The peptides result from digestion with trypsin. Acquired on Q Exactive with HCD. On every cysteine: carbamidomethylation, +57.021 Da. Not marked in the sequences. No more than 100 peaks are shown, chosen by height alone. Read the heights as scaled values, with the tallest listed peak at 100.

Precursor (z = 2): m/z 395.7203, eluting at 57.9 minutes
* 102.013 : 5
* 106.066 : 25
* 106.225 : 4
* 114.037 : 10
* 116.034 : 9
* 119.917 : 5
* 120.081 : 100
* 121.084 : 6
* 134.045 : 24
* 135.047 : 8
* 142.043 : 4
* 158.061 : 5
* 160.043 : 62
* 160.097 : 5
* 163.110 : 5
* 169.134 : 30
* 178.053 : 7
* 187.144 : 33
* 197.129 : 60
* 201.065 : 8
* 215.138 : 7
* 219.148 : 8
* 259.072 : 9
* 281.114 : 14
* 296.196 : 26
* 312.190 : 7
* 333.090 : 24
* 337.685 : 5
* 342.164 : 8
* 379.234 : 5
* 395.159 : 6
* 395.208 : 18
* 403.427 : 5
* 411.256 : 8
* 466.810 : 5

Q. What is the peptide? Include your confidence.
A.
  TLPVVFD	0.95

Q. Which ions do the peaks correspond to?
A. 116.034 y1-H2O | 120.081 immonium F | 121.084 immonium F isotope | 134.045 y1 | 187.144 a2 | 197.129 b2-H2O | 215.138 b2 | 281.114 y2 | 296.196 int. PVV | 312.190 b3 | 411.256 b4